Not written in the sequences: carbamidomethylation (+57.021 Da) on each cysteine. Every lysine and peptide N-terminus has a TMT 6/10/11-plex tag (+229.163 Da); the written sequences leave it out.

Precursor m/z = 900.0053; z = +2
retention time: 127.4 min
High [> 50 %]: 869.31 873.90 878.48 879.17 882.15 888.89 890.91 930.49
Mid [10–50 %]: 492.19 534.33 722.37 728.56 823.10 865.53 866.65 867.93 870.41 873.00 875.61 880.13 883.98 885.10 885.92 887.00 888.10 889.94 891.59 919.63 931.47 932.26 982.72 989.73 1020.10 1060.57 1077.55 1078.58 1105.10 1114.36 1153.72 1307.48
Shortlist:
* FDTEFPSVLTGK, probability 0.90
Mods: only the fixed ones
Chemical formula: C78[13C]8H133N15[15N]2O24
Monoisotopic mass: 1797.9918 Da
Share of listed intensity explained: 33%
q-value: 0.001
Assigned peaks: b2 at 492.19 | y3 at 534.33 | b4 at 722.37 | b5 at 869.31 | b5 M+1 at 870.41 | parent-H2O(2+) at 890.91 | y7 at 930.49 | y7 M+1 at 931.47 | y8-NH3 at 1060.57 | y8 at 1077.55 | y8 M+1 at 1078.58 | y10 at 1307.48

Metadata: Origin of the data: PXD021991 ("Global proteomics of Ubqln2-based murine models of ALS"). The study covers Homo sapiens and Mus musculus. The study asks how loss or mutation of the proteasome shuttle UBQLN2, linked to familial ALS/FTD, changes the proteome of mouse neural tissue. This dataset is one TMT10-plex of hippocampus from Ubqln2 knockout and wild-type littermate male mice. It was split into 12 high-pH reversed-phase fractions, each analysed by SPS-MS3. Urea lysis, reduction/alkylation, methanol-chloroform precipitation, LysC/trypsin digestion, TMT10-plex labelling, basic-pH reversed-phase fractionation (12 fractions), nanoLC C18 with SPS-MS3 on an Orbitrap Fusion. The sample was digested using trypsin. Precursors were fragmented using CID. Expect fragment mass errors of up to 0.5 m/z.